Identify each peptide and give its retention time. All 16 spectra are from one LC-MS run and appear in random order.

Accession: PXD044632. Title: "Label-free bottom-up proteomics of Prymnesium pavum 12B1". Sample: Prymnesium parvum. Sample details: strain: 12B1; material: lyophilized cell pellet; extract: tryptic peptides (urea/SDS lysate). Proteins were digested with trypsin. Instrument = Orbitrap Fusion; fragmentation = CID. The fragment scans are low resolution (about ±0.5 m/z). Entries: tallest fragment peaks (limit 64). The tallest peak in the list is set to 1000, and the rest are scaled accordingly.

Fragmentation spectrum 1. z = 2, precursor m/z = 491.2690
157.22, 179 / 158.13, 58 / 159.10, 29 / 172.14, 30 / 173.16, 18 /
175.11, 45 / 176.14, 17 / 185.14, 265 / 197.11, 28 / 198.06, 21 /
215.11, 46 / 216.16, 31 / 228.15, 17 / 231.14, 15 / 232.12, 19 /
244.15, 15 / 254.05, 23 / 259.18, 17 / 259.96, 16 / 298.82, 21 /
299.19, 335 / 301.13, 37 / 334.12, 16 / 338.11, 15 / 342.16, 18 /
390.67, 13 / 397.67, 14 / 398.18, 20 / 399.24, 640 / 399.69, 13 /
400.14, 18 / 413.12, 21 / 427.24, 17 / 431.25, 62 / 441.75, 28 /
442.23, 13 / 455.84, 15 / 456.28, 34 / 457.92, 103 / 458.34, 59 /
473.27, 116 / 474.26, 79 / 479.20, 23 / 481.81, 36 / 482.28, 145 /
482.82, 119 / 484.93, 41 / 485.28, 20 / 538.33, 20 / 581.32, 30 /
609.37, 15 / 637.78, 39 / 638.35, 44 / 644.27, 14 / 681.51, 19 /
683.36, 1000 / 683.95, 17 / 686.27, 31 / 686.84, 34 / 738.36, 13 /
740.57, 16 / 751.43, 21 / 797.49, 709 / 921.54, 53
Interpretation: ALNPDAVGPK
Probability correct: 99%
Peaks accounted for:
301.13: y3
683.36: y7
797.49: y8
399.24: y8++
185.14: b2
299.19: b3
157.22: a2
482.28: parent-H2O++
RT (min): 37.1

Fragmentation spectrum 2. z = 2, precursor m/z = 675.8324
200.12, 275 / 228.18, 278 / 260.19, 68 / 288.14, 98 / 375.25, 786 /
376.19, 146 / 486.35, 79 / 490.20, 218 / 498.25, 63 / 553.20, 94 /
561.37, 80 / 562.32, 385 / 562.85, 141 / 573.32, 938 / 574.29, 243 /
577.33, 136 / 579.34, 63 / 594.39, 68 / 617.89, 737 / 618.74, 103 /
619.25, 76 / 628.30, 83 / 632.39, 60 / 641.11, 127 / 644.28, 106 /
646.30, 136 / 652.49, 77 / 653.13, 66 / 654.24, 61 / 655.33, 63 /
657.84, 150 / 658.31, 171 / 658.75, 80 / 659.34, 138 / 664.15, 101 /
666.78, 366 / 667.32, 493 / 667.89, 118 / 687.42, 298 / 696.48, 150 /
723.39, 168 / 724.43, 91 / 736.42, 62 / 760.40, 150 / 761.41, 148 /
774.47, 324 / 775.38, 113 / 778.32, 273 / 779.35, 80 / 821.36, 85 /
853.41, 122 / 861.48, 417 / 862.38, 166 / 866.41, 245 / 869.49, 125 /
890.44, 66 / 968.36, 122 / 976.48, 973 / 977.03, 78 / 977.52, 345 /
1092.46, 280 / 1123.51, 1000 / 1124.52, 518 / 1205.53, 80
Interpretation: NLFDSSNPTSLR
Probability correct: 99%
Peaks accounted for:
288.14: y2
573.32: y5
687.42: y6
774.47: y7
861.48: y8
976.48: y9
1123.51: y10
562.32: y10++
228.18: b2
490.20: b4
577.33: b5
778.32: b7
646.30: b6-H2O
760.40: b7-H2O
200.12: a2
375.25: y3 or b3
667.32: parent-H2O++
574.29: y5 13C
775.38: y7 13C
779.35: b7 13C
862.38: y8 13C
1124.52: y10 13C
RT (min): 79.1

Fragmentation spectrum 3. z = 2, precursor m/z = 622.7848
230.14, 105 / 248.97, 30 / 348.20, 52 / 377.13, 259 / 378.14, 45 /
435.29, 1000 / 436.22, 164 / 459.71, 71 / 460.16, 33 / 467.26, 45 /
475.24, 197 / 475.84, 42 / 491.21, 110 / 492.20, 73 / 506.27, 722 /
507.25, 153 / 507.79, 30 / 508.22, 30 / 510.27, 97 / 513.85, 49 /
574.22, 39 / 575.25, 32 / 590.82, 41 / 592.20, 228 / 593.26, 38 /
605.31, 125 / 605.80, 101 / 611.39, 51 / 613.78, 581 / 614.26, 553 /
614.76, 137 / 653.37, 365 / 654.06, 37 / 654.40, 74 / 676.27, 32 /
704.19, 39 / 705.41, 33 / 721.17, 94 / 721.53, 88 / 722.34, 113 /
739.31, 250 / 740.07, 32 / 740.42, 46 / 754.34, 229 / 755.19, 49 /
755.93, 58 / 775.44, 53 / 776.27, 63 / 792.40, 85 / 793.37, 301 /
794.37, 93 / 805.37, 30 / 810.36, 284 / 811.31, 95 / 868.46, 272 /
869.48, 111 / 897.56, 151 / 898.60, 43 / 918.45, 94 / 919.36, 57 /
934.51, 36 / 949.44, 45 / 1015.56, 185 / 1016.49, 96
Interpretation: NDFNTFAPYR
Probability correct: 99%
Peaks accounted for:
435.29: y3
506.27: y4
653.37: y5
754.34: y6
868.46: y7
1015.56: y8
230.14: b2
377.13: b3
491.21: b4
592.20: b5
739.31: b6
810.36: b7
574.22: b5-H2O
722.34: b6-NH3
792.40: b7-H2O
793.37: b7-NH3
613.78: parent-H2O++
378.14: b3 13C
436.22: y3 13C
507.25: y4 13C
593.26: b5 13C
755.19: y6 13C
794.37: b7-NH3 13C
811.31: b7 13C
869.48: y7 13C
1016.49: y8 13C
RT (min): 76.5

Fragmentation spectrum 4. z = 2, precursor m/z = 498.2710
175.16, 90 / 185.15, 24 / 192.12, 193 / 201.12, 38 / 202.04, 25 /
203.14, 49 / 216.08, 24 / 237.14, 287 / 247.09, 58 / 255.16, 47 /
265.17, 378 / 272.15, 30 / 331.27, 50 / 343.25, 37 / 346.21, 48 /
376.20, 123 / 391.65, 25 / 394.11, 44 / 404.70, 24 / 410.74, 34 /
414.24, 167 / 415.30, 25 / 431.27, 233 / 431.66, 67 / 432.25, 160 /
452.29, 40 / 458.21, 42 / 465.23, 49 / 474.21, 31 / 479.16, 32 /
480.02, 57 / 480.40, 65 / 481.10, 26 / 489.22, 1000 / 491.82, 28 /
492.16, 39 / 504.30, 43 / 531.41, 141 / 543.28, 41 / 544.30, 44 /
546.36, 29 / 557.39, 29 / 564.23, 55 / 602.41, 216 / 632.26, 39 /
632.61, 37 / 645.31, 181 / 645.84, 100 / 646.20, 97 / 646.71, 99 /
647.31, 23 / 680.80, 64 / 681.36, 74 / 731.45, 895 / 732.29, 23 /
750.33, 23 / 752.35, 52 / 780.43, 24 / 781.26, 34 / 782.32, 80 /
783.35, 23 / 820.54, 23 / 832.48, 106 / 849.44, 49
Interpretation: YTEAVTAIK
Probability correct: 99%
Peaks accounted for:
331.27: y3
432.25: y4
531.41: y5
602.41: y6
731.45: y7
832.48: y8
265.17: b2
394.11: b3
465.23: b4
564.23: b5
849.44: b8
414.24: y4-H2O
247.09: b2-H2O
376.20: b3-H2O
546.36: b5-H2O
237.14: a2
489.22: parent-H2O++
732.29: y7 13C
RT (min): 42.4

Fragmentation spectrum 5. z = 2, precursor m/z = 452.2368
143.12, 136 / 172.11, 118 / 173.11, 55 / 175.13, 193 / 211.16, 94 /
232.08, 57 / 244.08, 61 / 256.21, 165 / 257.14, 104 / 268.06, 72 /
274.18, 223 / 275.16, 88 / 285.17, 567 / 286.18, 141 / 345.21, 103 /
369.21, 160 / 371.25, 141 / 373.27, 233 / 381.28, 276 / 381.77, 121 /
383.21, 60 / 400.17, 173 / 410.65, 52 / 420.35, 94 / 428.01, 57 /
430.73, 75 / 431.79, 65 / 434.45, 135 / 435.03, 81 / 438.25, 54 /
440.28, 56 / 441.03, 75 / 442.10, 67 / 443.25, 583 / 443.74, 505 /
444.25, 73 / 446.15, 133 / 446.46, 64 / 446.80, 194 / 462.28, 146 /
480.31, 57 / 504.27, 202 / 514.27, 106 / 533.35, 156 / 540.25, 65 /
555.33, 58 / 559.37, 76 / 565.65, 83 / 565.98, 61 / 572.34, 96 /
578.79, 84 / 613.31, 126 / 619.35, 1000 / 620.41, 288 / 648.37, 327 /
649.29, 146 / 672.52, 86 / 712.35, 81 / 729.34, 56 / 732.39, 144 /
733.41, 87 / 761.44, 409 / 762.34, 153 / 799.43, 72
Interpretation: NGLDMVVR
Probability correct: 99%
Peaks accounted for:
175.13: y1
274.18: y2
373.27: y3
504.27: y4
619.35: y5
732.39: y6
172.11: b2
285.17: b3
400.17: b4
729.34: b7
256.21: y2-H2O
268.06: b3-NH3
383.21: b4-NH3
514.27: b5-NH3
613.31: b6-NH3
712.35: b7-NH3
443.25: parent-H2O++
620.41: y5 13C
733.41: y6 13C
RT (min): 59.3

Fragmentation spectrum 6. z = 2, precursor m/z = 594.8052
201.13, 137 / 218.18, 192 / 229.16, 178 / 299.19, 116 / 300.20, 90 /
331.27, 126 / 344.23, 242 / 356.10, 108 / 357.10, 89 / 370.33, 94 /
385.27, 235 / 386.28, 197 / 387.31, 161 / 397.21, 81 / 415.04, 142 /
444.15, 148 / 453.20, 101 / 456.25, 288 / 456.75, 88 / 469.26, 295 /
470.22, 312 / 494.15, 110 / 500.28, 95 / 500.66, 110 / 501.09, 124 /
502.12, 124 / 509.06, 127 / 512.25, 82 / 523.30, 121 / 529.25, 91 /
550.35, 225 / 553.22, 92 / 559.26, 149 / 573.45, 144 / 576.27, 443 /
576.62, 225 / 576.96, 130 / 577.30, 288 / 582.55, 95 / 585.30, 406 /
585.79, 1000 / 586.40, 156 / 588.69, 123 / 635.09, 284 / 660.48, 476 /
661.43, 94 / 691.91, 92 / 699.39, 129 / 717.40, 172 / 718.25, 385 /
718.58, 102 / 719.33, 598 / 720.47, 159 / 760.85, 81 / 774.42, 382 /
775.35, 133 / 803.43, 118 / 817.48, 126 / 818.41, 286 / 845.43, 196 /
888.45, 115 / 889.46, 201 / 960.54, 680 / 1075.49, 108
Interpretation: LDDANSELLAK
Probability correct: 99%
Peaks accounted for:
218.18: y2
331.27: y3
573.45: y5
660.48: y6
774.42: y7
845.43: y8
960.54: y9
1075.49: y10
229.16: b2
344.23: b3
529.25: b5
397.21: b4-H2O
512.25: b5-NH3
201.13: a2 or y2-NH3
585.79: parent-H2O++
661.43: y6 13C
775.35: y7 13C
RT (min): 53.1

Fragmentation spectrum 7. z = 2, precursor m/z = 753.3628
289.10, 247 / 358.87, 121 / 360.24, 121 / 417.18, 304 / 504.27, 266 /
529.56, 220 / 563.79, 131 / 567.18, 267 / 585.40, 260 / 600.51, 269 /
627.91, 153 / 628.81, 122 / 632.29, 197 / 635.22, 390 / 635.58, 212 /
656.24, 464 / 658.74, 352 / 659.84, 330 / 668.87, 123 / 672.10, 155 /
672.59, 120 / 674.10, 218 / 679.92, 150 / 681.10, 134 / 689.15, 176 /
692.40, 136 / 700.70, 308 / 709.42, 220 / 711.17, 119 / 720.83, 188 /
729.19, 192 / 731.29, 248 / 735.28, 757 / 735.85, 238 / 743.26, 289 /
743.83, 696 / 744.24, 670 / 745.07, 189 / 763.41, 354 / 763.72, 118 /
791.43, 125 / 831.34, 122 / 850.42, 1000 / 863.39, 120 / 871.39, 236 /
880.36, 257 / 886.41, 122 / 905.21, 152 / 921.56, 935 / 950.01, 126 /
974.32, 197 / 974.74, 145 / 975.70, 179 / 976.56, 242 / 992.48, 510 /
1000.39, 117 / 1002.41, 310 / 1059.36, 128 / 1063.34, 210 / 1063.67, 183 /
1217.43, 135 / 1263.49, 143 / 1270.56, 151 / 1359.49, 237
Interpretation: ELAEAAASQMSGAAAK
Probability correct: 99%
Peaks accounted for:
289.10: y3
360.24: y4
417.18: y5
504.27: y6
635.22: y7
763.41: y8
850.42: y9
921.56: y10
992.48: y11
1063.34: y12
1263.49: y14
632.29: y14++
689.15: y15++
585.40: b6
656.24: b7
743.26: b8
871.39: b9
1002.41: b10
1217.43: b13
1359.49: b15
567.18: b6-H2O
1270.56: b14-H2O
744.24: parent-H2O++
RT (min): 59.2

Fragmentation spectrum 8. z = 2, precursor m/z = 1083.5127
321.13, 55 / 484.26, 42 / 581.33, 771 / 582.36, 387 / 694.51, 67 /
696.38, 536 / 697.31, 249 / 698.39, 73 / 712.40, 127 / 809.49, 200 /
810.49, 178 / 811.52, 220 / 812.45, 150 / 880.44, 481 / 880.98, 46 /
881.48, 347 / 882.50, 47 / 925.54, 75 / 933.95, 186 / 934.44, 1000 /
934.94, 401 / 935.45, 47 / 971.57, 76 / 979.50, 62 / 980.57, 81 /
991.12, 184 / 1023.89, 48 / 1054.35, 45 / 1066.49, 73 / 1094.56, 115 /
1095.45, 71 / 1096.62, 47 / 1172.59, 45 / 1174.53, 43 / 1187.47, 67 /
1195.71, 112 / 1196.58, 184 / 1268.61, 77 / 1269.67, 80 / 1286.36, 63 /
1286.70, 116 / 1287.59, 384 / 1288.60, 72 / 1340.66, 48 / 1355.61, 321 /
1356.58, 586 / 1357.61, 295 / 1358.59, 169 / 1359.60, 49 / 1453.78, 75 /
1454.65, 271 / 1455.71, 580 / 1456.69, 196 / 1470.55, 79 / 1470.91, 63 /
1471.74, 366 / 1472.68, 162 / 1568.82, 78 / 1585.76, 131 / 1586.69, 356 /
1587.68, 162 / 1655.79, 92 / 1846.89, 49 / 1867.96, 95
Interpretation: DALPDSIVC(+57.02)TDVALDPYSSK
Probability correct: 99%
Peaks accounted for:
321.13: y3
581.33: y5
696.38: y6
809.49: y7
880.44: y8
979.50: y9
1094.56: y10
1195.71: y11
1355.61: y12
1454.65: y13
934.44: y17++
712.40: b7
811.52: b8
971.57: b9
1187.47: b11
1286.70: b12
1470.91: b14
1585.76: b15
694.51: b7-H2O
1268.61: b12-H2O
1269.67: b12-NH3
1340.66: b13-NH3
1453.78: b14-NH3
1568.82: b15-NH3
582.36: y5 13C
697.31: y6 13C
1095.45: y10 13C
RT (min): 104.9

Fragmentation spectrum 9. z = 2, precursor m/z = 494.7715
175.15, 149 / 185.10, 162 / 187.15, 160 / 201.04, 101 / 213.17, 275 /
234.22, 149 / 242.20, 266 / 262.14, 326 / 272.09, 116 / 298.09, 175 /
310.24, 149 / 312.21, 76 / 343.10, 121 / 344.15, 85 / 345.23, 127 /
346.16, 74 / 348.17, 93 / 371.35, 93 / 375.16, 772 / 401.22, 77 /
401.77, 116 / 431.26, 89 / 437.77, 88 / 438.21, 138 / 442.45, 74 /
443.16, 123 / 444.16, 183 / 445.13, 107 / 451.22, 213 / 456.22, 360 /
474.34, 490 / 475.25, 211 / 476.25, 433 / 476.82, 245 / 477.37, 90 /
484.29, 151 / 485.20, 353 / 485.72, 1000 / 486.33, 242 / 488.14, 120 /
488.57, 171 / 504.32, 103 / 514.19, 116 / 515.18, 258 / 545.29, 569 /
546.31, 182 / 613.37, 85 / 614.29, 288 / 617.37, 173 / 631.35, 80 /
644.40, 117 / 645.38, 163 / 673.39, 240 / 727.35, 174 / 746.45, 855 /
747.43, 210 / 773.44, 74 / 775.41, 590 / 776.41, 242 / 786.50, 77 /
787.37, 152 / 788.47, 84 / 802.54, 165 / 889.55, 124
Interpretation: VSEQAVLSR
Probability correct: 99%
Peaks accounted for:
175.15: y1
262.14: y2
375.16: y3
474.34: y4
545.29: y5
673.39: y6
802.54: y7
401.77: y7++
889.55: y8
187.15: b2
444.16: b4
515.18: b5
614.29: b6
727.35: b7
298.09: b3-H2O
786.50: a8
485.72: parent-H2O++
475.25: y4 13C
546.31: y5 13C
RT (min): 37.8

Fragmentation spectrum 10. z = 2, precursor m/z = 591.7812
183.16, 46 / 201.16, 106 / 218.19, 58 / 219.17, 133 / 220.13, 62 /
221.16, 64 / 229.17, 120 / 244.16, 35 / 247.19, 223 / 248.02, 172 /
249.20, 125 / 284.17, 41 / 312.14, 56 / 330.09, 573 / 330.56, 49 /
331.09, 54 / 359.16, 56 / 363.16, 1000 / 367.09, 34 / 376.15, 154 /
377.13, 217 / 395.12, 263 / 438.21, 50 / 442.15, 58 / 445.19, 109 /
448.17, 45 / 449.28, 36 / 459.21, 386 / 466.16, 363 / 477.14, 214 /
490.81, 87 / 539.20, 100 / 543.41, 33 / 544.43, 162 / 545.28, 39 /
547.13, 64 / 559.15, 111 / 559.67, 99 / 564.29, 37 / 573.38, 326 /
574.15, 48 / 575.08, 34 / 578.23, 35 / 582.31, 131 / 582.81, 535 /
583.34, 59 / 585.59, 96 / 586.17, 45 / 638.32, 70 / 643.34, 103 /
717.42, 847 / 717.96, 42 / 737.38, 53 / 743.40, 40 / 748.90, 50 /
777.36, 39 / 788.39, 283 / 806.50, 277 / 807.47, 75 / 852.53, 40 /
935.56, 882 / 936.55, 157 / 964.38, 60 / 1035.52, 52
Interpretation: C(+57.02)SFAPAFASPK
Probability correct: 99%
Peaks accounted for:
244.16: y2
717.42: y7
359.16: y7++
788.39: y8
935.56: y9
248.02: b2
395.12: b3
466.16: b4
459.21: y9-H2O++
377.13: b3-H2O
448.17: b4-H2O
367.09: a3
438.21: a4
582.81: parent-H2O++
936.55: y9 13C
RT (min): 69.1

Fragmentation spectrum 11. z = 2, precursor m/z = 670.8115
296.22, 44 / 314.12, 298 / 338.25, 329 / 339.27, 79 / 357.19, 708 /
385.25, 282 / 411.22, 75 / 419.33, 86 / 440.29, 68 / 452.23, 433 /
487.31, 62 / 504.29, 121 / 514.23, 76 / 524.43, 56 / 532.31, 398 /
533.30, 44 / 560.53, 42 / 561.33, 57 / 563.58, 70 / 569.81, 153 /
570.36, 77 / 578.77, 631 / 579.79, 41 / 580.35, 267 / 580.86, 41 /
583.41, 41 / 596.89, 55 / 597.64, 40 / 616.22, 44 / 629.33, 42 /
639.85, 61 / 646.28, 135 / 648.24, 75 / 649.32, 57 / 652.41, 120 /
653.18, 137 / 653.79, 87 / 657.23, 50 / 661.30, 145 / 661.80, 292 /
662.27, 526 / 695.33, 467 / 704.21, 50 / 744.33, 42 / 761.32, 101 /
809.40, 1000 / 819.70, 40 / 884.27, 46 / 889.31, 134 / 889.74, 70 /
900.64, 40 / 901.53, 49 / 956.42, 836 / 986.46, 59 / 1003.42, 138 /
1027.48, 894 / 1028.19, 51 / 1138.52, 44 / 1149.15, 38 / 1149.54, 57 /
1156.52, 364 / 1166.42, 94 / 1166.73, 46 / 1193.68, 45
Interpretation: AIEAFNDQNYR
Probability correct: 99%
Peaks accounted for:
338.25: y2
452.23: y3
580.35: y4
695.33: y5
809.40: y6
956.42: y7
1027.48: y8
1156.52: y9
578.77: y9++
314.12: b3
385.25: b4
532.31: b5
646.28: b6
761.32: b7
889.31: b8
1003.42: b9
1166.42: b10
569.81: y9-H2O++
296.22: b3-H2O
629.33: b6-NH3
744.33: b7-NH3
986.46: b9-NH3
1149.54: b10-NH3
357.19: a4
504.29: a5
661.80: parent-H2O++
533.30: b5 13C
RT (min): 60.1

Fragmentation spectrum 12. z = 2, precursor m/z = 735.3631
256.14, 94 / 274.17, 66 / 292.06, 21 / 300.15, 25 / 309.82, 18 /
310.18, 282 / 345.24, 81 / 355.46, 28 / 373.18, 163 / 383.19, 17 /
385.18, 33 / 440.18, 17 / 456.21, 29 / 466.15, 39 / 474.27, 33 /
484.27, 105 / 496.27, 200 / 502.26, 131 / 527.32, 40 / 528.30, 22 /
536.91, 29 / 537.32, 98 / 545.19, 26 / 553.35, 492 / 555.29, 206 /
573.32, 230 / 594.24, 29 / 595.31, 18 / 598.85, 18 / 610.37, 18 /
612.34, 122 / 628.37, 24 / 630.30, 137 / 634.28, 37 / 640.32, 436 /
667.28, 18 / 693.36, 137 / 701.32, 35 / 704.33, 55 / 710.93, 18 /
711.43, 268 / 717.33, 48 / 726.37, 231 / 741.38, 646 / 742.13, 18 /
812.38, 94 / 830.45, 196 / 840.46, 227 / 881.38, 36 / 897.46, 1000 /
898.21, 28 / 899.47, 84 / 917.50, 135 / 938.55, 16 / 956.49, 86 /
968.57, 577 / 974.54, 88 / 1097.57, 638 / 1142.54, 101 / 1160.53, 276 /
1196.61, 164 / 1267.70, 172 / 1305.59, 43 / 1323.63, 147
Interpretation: TTAVEAGVTSGWYK
Probability correct: 99%
Peaks accounted for:
310.18: y2
496.27: y3
553.35: y4
640.32: y5
741.38: y6
840.46: y7
897.46: y8
968.57: y9
1097.57: y10
1196.61: y11
1267.70: y12
634.28: y12++
274.17: b3
373.18: b4
502.26: b5
573.32: b6
630.30: b7
830.45: b9
917.50: b10
974.54: b11
1160.53: b12
1323.63: b13
256.14: b3-H2O
484.27: b5-H2O
555.29: b6-H2O
612.34: b7-H2O
711.43: b8-H2O
812.38: b9-H2O
899.47: b10-H2O
956.49: b11-H2O
1142.54: b12-H2O
1305.59: b13-H2O
345.24: a4
474.27: a5
545.19: a6
701.32: a8
726.37: parent-H2O++
RT (min): 75.8

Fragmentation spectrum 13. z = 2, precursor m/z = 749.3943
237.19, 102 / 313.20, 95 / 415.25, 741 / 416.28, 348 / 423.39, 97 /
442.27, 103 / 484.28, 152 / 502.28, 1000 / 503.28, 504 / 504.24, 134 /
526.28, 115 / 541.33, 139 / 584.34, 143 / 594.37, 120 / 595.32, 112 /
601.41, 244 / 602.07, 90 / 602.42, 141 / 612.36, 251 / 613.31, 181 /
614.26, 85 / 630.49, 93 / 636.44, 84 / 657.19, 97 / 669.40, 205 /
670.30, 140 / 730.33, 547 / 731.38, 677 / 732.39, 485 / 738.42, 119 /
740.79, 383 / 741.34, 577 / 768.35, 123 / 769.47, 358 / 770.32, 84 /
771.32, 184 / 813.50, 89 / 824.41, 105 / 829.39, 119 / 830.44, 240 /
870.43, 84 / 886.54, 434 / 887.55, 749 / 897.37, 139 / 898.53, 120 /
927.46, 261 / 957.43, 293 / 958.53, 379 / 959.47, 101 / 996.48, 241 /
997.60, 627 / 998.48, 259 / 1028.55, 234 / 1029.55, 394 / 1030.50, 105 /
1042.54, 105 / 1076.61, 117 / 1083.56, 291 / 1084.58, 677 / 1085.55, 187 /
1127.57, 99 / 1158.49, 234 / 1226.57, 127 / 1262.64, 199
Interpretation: GIGLEAAGVEVSPNGK
Probability correct: 99%
Peaks accounted for:
415.25: y4
502.28: y5
601.41: y6
730.33: y7
829.39: y8
886.54: y9
957.43: y10
1028.55: y11
541.33: b6
612.36: b7
669.40: b8
768.35: b9
897.37: b10
996.48: b11
1083.56: b12
484.28: y5-H2O
594.37: b7-H2O
313.20: a4
442.27: a5
584.34: a7 or y6-NH3
740.79: parent-H2O++
RT (min): 75.7

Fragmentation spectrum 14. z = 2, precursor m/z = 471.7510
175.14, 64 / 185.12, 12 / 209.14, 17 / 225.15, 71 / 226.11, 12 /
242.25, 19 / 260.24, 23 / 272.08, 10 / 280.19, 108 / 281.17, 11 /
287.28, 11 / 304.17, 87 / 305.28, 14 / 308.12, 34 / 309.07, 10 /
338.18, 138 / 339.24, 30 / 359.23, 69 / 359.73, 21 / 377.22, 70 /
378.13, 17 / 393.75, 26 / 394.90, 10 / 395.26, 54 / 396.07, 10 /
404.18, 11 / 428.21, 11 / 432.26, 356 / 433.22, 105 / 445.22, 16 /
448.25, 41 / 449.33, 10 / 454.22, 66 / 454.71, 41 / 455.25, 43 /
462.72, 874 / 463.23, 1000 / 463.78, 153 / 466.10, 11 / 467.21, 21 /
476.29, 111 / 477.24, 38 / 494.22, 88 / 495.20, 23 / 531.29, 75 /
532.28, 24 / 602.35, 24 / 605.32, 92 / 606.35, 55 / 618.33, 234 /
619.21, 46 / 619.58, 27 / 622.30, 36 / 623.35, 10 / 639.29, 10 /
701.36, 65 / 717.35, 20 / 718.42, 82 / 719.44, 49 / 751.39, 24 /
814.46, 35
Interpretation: QPVSVQER
Probability correct: 99%
Peaks accounted for:
175.14: y1
304.17: y2
432.26: y3
531.29: y4
618.33: y5
717.35: y6
359.23: y6++
814.46: y7
308.12: b3-NH3
395.26: b4-NH3
494.22: b5-NH3
622.30: b6-NH3
751.39: b7-NH3
463.23: parent-H2O++
396.07: b4-NH3 13C
433.22: y3 13C
495.20: b5-NH3 13C
532.28: y4 13C
619.21: y5 13C
623.35: b6-NH3 13C
RT (min): 19.7

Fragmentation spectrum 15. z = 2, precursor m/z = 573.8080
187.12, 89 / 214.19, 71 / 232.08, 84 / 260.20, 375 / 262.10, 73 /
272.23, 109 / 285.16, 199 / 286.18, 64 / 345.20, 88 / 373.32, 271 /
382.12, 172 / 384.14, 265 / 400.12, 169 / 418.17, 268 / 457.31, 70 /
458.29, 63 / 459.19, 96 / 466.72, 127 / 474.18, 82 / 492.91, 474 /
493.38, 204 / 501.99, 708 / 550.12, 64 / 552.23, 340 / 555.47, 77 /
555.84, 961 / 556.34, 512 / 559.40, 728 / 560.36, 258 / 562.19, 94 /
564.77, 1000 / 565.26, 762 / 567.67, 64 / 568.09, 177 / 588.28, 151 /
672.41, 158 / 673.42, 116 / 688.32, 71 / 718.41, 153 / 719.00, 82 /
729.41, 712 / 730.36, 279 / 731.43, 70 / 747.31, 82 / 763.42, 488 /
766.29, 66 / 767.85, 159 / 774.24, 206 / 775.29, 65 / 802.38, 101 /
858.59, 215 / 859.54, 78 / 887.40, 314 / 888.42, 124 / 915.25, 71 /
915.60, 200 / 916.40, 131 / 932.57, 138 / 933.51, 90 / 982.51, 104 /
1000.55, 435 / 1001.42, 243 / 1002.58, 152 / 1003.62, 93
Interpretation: GSSGEGIWIIK
Probability correct: 99%
Peaks accounted for:
260.20: y2
373.32: y3
559.40: y4
672.41: y5
729.41: y6
858.59: y7
915.60: y8
1002.58: y9
501.99: y9++
232.08: b3
418.17: b5
588.28: b7
774.24: b8
887.40: b9
1000.55: b10
214.19: b3-H2O
400.12: b5-H2O
457.31: b6-H2O
982.51: b10-H2O
564.77: parent-H2O++
560.36: y4 13C
730.36: y6 13C
775.29: b8 13C
888.42: b9 13C
1001.42: b10 13C
1003.62: y9 13C
RT (min): 84.7

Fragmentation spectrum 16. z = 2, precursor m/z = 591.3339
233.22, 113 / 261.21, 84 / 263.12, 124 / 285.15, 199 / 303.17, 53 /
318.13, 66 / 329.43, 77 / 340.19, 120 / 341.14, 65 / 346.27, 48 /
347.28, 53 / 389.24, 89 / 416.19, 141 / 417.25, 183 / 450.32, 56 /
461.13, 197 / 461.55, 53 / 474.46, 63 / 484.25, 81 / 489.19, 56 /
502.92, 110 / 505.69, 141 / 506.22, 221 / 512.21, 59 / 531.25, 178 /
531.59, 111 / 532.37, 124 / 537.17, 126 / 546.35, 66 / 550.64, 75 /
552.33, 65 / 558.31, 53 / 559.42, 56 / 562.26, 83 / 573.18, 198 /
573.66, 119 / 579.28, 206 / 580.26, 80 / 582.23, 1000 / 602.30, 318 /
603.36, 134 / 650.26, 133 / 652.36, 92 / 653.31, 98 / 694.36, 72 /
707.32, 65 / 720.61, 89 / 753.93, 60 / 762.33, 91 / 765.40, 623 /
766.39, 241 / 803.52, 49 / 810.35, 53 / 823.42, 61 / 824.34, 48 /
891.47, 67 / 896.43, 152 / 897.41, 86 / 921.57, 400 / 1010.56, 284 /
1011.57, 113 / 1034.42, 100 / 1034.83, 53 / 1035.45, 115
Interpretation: FIGVIDSFRK
Probability correct: 99%
Peaks accounted for:
303.17: y2
450.32: y3
537.17: y4
652.36: y5
765.40: y6
921.57: y8
1034.42: y9
261.21: b2
318.13: b3
417.25: b4
1035.45: b9
285.15: y2-H2O
512.21: b5-H2O
233.22: a2
389.24: a4
582.23: parent-H2O++
766.39: y6 13C
RT (min): 75.3